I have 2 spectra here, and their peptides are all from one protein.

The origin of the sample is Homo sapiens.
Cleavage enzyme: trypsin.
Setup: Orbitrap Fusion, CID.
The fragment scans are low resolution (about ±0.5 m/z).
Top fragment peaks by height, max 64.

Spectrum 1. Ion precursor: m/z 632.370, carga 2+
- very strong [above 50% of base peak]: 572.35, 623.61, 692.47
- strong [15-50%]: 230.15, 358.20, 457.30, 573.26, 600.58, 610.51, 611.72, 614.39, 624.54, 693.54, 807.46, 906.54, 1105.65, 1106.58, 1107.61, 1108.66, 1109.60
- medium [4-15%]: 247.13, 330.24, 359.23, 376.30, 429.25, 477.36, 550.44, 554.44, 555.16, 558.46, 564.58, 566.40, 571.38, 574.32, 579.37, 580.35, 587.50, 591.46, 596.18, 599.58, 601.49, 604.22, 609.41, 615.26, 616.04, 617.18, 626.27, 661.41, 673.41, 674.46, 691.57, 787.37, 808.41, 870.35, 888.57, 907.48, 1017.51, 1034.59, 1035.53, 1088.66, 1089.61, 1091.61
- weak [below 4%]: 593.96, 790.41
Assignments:
mz,ion
330.24,a1+
358.20,b1+
376.30,y1+
429.25,a2+
457.30,b2+
477.36,y2+
554.44,b3-H2O+
572.35,b3+
573.26,b3+ isotope
591.46,y3+
623.61,precursor-H2O++
673.41,b4+
692.47,y4+
693.54,y4+ isotope
787.37,b5+
790.41,y5-NH3+
807.46,y5+
808.41,y5+ isotope
906.54,y6+
907.48,y6+ isotope
Top candidate: (+229.16)-QVDTNTK(+229.16)
Confidence in the match: 99%

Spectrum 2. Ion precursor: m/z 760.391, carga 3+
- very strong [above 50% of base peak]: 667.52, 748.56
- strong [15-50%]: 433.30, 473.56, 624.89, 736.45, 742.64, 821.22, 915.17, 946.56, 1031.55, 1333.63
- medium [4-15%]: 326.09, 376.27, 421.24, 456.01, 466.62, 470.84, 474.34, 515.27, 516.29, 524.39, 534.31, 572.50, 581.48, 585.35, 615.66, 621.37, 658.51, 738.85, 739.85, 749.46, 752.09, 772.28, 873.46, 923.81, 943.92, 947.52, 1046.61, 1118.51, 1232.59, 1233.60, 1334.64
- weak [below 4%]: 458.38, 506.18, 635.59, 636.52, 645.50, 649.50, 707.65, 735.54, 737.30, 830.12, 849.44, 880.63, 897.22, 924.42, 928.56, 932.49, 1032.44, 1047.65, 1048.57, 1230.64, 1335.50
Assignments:
mz,ion
376.27,y1+
433.30,y2+
458.38,b2+
515.27,y8-H2O++
524.39,y8++
534.31,y3+
572.50,y9-H2O++
581.48,y9++
621.37,y4+
624.89,y10++
658.51,b10-H2O++ or b4+
667.52,b10++
736.45,y5+
737.30,y5+ isotope
849.44,y6+
873.46,b14++
915.17,b15-H2O++
928.56,y7-H2O+
932.49,b6+
946.56,y7+
947.52,y7+ isotope
1031.55,b7+
1032.44,b7+ isotope
1118.51,b8+
1230.64,y10-H2O+
1232.59,b9+
1233.60,b9+ isotope
1333.63,b10+
1334.64,b10+ isotope
Top candidate: (+229.16)-DLAENC(+57.02)VSNTPIDSTGK(+229.16)
Confidence in the match: 99%

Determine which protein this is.
Signal-induced proliferation-associated 1-like protein 3 (SIPA1L3, O60292).